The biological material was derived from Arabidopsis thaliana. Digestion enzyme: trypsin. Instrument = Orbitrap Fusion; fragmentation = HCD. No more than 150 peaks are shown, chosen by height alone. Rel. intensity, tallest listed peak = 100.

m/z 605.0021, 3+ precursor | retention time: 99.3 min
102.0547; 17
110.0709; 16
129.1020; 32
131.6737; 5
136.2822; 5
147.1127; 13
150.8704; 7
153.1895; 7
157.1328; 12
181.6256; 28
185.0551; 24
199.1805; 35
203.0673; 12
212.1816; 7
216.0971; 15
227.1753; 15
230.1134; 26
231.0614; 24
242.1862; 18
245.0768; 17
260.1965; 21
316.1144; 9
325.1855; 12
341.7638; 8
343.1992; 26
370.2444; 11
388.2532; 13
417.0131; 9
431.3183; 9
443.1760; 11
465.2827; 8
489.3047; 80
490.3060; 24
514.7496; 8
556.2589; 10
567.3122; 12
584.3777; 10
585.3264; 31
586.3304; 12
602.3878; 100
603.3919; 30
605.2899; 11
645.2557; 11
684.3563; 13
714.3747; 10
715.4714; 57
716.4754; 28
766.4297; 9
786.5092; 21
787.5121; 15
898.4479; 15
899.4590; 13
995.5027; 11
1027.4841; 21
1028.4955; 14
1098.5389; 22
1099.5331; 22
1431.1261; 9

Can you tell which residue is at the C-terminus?
Lysine, written K.

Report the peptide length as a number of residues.
Number of residues: 16.

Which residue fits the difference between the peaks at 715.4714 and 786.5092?
The step is 71.0378; alanine (A) has residue mass 71.0371 and matches it.

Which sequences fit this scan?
{"DDLKLPTDEALLTQLK": "secure"}

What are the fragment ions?
102.0547: Imm-E
129.1020: y1-H2O
147.1127: y1
199.1805: internal-LL-CO
203.0673: a2
227.1753: internal-LL
230.1134: internal-TQ
231.0614: b2
242.1862: y2-H2O
245.0768: internal-DE
260.1965: y2
316.1144: internal-DEA
325.1855: internal-LTQ-H2O
343.1992: internal-LTQ
370.2444: y3-H2O
388.2532: y3
443.1760: internal-PTDE
489.3047: y4
490.3060: y4 iso1
567.3122: b5-H2O
584.3777: y5-H2O
585.3264: b5
586.3304: b5 iso1
602.3878: y5
603.3919: y5 iso1
715.4714: y6
716.4754: y6 iso1
786.5092: y7
787.5121: y7 iso1
898.4479: b8
899.4590: b8 iso1
1027.4841: b9
1028.4955: b9 iso1
1098.5389: b10
1099.5331: b10 iso1

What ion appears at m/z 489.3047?
m/z 489.3047 represents y4, namely the last 4 residues (TQLK), charge 1+.

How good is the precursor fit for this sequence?
Calc. m/z 605.0033, error -2.0 ppm.

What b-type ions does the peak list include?
b2, b5, b8, b9 and b10.

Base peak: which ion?
m/z 602.3878 = y5; the last 5 residues (LTQLK), charge 1+.